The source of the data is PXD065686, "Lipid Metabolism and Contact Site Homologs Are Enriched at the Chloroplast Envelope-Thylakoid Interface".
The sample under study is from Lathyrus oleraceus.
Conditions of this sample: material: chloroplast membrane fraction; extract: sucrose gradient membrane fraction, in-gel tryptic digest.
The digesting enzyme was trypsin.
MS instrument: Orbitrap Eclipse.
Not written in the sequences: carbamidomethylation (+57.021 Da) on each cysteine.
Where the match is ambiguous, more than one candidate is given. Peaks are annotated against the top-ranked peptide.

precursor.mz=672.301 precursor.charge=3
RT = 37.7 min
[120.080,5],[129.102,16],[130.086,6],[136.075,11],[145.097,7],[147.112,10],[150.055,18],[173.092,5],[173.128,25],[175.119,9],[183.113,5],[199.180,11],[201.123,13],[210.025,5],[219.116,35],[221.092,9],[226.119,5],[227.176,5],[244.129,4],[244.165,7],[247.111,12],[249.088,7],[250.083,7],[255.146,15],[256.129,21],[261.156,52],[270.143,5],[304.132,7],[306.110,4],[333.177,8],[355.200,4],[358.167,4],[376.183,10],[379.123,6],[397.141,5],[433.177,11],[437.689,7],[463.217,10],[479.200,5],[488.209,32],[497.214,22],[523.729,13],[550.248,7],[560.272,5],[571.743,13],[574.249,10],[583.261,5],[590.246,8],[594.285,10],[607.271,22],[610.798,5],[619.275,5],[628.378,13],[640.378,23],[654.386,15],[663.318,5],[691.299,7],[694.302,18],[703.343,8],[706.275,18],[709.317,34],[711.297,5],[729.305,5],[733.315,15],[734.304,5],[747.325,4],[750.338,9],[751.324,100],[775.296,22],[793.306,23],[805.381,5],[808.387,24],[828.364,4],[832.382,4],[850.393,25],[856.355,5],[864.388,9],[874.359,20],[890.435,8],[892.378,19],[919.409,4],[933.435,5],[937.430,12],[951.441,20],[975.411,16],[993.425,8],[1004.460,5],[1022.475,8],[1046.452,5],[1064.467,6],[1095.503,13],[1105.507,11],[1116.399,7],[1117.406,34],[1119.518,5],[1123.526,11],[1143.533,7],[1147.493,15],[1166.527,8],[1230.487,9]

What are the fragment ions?
y1 147.112
y2 261.156
y3 376.183
y4 463.217
y5 550.248
y6 607.271
y7 694.302
y8 751.324
y9 850.393
y10 951.441
y11 1022.475
y12 1123.526
b2 247.111
b3 304.132
b4 433.177
b7 706.275
b8 793.306
b9 892.378
b10 993.425
b11 1064.467
y1-H2O 129.102
y1-NH3 130.086
y2-NH3 244.129
y6-NH3 590.246
y8-H2O 733.315
y8-NH3 734.304
y9-H2O 832.382
y10-H2O 933.435
y11-H2O 1004.460
y12-H2O 1105.507
b2-CH4SO 183.113
b8-CH4SO 729.305
b8-H2O 775.296
b9-H2O 874.359
b10-H2O 975.411
b11-H2O 1046.452
b12-H2O 1147.493
a2 219.116
internal TA-CO 145.097
internal TA 173.092
internal VT-CO 173.128
internal VT 201.123

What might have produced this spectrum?
M[+15.9949]VGESADSVTATVGSGSSN[+0.9840]NK (good, 95%)

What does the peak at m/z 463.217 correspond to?
Peak m/z 463.217 -> y4: the last 4 residues (SNNK), charge 1+.

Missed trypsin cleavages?
Count: 0.